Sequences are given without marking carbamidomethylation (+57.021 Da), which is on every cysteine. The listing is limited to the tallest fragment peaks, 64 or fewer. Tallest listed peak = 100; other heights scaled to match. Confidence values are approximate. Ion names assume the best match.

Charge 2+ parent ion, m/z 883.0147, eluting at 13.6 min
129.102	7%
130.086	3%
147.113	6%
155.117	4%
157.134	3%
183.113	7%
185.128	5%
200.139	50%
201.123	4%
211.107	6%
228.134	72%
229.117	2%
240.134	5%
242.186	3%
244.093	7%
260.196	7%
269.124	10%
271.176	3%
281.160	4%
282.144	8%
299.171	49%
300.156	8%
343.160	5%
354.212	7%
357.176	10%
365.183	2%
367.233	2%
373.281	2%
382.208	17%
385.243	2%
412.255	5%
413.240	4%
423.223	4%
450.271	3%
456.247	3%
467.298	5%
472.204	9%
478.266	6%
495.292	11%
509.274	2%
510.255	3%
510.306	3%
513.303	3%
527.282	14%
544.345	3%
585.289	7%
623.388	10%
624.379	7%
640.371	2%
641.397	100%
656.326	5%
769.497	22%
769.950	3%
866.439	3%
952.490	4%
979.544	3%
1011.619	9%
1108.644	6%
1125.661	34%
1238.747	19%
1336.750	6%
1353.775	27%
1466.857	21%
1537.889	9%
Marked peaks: y1-H2O 129.10, y1-NH3 130.09, y1 147.11, internal LA-CO 157.13, internal LA 185.13, a2 200.14, internal LD-CO 201.12, b2-NH3 211.11, b2 228.13, internal LD 229.12, y2-H2O 242.19, internal NE 244.09, y2 260.20, internal PGN 269.12, a3 271.18, b3-H2O 281.16, b3-NH3 282.14, b3 299.17, internal ALD 300.16, internal DIN 343.16, internal INE 357.18, y3 373.28, internal PGNL 382.21, b4 412.26, internal LALD 413.24, internal LDIN 456.25, internal DINE 472.20, internal PGNLL 495.29, b5-H2O 509.27, b5-NH3 510.26, b5 527.28, y5 544.35, b6 640.37, y6 641.40, y7 769.50, y9 1011.62, y10-NH3 1108.64, y10 1125.66, y11 1238.75, y12-NH3 1336.75, y12 1353.78, y13 1466.86, y14 1537.89
Best hit: NLALDINELKPGNLLK
Probability correct: 99%
Next best: none in contention
Modifications: none | Elemental formula: C79H137N21O24 | Calculated monoisotopic mass: 1764.0145 Da | Share of listed intensity explained: 87% | Measured neutral mass: 1764.015 Da | Order taken from the database: N1-L2, E8-L9, G12-N13

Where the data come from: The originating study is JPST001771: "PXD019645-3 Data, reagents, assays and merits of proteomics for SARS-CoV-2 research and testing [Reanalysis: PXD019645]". Sample details: material: cells. The proteins were cleaved with trypsin. Measured on Orbitrap Fusion Lumos.